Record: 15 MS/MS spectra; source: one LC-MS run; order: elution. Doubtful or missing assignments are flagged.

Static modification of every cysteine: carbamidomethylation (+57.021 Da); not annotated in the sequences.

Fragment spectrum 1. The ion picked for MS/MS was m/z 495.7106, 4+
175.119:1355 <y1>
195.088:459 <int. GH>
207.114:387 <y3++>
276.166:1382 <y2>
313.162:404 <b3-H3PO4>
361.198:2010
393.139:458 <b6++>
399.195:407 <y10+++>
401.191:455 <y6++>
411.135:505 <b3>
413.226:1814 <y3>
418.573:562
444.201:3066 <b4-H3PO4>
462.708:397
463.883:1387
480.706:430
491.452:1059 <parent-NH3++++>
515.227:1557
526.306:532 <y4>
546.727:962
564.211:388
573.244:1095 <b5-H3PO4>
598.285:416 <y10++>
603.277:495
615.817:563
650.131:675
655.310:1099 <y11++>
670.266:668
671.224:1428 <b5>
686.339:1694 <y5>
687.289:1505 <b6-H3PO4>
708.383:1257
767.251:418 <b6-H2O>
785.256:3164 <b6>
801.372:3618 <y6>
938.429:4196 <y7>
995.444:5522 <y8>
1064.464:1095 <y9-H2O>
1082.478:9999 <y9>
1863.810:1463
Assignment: SRS[Phospho]MENLSGHDCLHTR [0.65]; S[Phospho]RSMENLSGHDCLHTR [0.30]

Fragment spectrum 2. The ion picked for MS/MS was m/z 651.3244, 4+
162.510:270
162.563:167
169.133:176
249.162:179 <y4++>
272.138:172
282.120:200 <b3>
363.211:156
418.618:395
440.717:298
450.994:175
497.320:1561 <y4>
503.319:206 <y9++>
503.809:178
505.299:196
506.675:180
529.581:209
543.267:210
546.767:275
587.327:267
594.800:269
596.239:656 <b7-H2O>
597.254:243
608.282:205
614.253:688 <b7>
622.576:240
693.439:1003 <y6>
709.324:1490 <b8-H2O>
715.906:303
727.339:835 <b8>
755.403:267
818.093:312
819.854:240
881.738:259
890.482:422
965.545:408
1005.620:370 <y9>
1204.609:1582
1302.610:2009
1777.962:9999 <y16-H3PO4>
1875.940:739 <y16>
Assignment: SGHGSSTLPESFDS[Phospho]KPSKPVPKPR [0.45]; SGHGSSTLPES[Phospho]FDSKPSKPVPKPR [0.40]

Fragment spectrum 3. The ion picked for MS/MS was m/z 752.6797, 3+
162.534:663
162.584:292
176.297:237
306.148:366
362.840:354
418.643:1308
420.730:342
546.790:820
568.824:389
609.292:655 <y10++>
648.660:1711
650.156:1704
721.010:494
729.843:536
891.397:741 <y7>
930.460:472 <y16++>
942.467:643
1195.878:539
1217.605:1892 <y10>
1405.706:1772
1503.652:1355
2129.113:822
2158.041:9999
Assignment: T[Phospho]NTAEKNSLPTKEDIEEEK [0.35]; TNT[Phospho]AEKNSLPTKEDIEEEK [0.15]; TNTAEKNS[Phospho]LPTKEDIEEEK [0.05]

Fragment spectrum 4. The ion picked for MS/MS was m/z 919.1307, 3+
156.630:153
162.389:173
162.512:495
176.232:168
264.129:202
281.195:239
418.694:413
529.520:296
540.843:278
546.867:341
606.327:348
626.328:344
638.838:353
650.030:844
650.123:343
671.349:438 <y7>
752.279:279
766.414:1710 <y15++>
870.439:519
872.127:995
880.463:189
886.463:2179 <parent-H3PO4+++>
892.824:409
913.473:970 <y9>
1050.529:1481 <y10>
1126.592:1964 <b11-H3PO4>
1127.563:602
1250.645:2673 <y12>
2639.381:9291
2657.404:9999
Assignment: SVRPIQSSTTS[Phospho]PAISIHELGHTGATK [0.35]; S[Phospho]VRPIQSSTTSPAISIHELGHTGATK [0.10]; SVRPIQS[Phospho]STTSPAISIHELGHTGATK [0.05]; SVRPIQSS[Phospho]TTSPAISIHELGHTGATK [0.05]

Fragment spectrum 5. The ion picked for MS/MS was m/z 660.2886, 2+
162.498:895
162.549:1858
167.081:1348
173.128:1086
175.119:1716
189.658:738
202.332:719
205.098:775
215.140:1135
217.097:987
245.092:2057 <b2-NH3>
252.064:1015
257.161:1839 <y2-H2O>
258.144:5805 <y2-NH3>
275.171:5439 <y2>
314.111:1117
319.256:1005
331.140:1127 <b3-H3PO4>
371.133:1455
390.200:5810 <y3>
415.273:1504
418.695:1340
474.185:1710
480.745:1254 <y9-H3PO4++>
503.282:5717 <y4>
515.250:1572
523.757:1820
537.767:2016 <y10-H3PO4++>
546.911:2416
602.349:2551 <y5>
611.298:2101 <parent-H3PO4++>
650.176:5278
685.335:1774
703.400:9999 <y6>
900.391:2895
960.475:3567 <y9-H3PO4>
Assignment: FNS[Phospho]GMTVIDQK [0.99]

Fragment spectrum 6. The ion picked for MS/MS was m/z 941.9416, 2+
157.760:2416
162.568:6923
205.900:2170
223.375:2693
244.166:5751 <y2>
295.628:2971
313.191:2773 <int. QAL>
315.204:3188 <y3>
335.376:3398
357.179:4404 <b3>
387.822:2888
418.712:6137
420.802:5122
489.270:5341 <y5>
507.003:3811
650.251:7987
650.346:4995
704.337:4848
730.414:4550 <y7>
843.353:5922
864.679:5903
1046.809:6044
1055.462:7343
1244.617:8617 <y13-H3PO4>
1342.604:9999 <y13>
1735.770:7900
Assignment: VEQALSEAAS[Phospho]SLQSSAPK [0.45]; VEQALSEAASS[Phospho]LQSSAPK [0.35]; VEQALS[Phospho]EAASSLQSSAPK [0.05]

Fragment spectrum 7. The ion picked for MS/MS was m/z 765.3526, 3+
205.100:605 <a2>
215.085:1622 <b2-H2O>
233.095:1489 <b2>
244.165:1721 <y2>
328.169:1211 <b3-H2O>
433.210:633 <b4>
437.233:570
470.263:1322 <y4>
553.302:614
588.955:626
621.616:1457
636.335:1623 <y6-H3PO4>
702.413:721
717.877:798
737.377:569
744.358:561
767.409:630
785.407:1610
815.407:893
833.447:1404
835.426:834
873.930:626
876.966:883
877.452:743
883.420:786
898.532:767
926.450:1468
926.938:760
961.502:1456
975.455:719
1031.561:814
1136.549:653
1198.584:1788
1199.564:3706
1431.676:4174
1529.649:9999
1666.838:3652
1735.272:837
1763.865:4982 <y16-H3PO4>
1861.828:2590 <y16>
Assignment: MTISPPPETKPTLS[Phospho]PS[Phospho]PEPK [0.65]; MTISPPPETKPT[Phospho]LSPS[Phospho]PEPK [0.15]

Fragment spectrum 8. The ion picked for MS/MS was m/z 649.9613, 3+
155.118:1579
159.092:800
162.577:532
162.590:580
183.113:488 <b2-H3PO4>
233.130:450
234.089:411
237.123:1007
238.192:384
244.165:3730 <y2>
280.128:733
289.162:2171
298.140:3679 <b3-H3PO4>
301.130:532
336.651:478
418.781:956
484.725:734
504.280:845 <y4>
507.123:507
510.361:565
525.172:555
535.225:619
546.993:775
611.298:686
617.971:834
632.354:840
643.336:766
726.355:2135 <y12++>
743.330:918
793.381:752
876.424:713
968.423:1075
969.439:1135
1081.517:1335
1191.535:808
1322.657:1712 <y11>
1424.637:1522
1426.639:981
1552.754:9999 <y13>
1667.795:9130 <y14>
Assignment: S[Phospho]LDTEEAVRDTFPYPK [0.90]

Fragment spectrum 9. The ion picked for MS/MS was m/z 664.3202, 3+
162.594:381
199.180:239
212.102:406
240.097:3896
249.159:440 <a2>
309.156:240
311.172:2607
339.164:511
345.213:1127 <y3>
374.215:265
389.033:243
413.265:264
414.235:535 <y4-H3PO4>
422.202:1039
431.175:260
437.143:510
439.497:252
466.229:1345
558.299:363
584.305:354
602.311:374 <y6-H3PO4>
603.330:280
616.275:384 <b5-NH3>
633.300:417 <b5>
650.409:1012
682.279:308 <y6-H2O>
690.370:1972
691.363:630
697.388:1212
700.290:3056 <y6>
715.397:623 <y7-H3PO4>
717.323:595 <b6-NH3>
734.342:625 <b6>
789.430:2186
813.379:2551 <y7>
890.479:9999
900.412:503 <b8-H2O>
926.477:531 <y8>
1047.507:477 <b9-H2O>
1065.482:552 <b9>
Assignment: YLNNQTPSFIITSS[Phospho]PTK [0.85]

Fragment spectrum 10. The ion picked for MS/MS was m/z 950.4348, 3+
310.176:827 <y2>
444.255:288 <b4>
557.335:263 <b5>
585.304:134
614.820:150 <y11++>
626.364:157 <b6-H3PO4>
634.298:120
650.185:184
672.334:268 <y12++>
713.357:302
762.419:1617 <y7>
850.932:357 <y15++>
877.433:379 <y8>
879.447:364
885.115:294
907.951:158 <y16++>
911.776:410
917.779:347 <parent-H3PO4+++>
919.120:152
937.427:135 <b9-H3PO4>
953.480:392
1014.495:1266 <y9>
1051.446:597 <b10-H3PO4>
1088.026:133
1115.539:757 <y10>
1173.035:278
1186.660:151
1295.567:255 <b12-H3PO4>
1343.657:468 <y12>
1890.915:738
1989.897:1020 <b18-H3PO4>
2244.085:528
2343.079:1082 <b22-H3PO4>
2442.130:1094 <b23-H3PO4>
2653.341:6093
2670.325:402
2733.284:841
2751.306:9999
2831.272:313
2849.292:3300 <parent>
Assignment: SISRIS[Phospho]SGS[Phospho]NPFLDITHDPNAAVYK [0.40]; SISRIS[Phospho]S[Phospho]GSNPFLDITHDPNAAVYK [0.35]; SISRISS[Phospho]GS[Phospho]NPFLDITHDPNAAVYK [0.20]

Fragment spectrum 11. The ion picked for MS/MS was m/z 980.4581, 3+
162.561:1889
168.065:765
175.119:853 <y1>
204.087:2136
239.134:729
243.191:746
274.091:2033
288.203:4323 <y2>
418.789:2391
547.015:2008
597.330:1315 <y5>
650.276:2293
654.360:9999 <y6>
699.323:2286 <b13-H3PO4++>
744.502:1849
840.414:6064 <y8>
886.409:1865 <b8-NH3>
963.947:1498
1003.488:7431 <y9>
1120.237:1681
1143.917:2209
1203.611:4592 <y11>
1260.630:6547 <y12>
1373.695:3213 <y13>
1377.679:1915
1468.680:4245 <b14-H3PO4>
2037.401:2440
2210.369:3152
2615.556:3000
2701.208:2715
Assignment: KAPT[Phospho]PTQVS[Phospho]PQEAAIGSIYADGPPDIR [0.70]; KAPTPT[Phospho]QVS[Phospho]PQEAAIGSIYADGPPDIR [0.20]

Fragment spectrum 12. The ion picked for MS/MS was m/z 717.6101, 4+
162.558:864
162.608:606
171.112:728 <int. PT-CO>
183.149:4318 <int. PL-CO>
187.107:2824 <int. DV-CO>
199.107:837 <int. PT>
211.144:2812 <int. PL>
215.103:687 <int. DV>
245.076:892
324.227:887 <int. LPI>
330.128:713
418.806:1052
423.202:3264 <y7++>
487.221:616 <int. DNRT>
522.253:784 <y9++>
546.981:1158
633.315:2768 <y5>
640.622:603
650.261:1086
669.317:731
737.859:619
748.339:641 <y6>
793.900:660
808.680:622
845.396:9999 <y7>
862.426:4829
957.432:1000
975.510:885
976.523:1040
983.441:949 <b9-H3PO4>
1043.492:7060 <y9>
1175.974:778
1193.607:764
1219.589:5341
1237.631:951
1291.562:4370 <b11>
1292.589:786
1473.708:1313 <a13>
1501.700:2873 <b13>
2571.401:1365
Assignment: LAQDNRTDS[Phospho]PLPILPLPTPDVETER [0.80]; LAQDNRT[Phospho]DSPLPILPLPTPDVETER [0.10]

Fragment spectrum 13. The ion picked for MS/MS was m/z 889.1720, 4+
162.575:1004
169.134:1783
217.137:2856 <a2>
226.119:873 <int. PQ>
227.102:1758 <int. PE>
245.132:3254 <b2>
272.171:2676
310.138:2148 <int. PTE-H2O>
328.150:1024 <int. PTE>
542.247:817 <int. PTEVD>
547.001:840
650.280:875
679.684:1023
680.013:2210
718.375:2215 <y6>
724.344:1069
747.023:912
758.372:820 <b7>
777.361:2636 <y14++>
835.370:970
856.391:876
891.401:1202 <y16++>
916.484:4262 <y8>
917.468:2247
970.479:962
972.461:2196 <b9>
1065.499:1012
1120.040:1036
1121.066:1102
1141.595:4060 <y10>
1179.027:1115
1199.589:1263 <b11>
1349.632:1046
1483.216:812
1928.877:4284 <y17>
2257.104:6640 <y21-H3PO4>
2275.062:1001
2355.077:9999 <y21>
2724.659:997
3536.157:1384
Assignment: IMVSPTEVDLNPETVFLDASSS[Phospho]PQPTPATHHR [0.55]; IMVSPTEVDLNPETVFLDAS[Phospho]SSPQPTPATHHR [0.20]; IMVSPTEVDLNPETVFLDASS[Phospho]SPQPTPATHHR [0.15]

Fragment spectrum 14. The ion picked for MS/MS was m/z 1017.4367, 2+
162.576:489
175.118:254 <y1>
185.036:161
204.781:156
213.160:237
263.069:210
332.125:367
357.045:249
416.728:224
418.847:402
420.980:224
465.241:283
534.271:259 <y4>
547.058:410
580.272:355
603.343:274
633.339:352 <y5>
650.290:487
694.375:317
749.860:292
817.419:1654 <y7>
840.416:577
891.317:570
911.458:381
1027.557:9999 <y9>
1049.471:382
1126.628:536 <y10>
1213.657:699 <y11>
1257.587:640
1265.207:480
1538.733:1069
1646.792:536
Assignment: ASS[Phospho]PGS[Phospho]SSSVPLPSVMLDR [0.20]; ASS[Phospho]PGSS[Phospho]SSVPLPSVMLDR [0.15]; ASS[Phospho]PGSSS[Phospho]SVPLPSVMLDR [0.15]; AS[Phospho]S[Phospho]PGSSSSVPLPSVMLDR [0.10]

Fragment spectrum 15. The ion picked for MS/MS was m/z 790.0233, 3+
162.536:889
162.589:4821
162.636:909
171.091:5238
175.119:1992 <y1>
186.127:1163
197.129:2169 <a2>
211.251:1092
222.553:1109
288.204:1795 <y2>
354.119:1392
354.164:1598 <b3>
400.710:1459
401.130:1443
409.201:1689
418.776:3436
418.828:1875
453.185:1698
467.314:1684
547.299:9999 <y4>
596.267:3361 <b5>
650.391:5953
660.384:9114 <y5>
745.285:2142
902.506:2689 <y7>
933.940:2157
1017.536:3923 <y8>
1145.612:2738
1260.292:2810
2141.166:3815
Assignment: [Gln->pyro-Glu]-QIENQMS[Phospho]TEVQDELLQMLR [0.65]; [Gln->pyro-Glu]-QIENQMST[Phospho]EVQDELLQMLR [0.35]

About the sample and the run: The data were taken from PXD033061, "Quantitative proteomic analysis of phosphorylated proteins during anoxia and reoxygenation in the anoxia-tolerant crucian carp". The sample originates from Carassius carassius. The study asks how protein phosphorylation in the brain and liver of the anoxia-tolerant crucian carp changes during anoxia and reoxygenation. Fish were kept 5 days in normoxia, 5 days in anoxia, or 5 days in anoxia followed by 1 day of reoxygenation, and phosphopeptides were quantified label-free. This deposit holds only brain runs. Protein digestion was performed with trypsin. For these measurements the instrument was Q Exactive.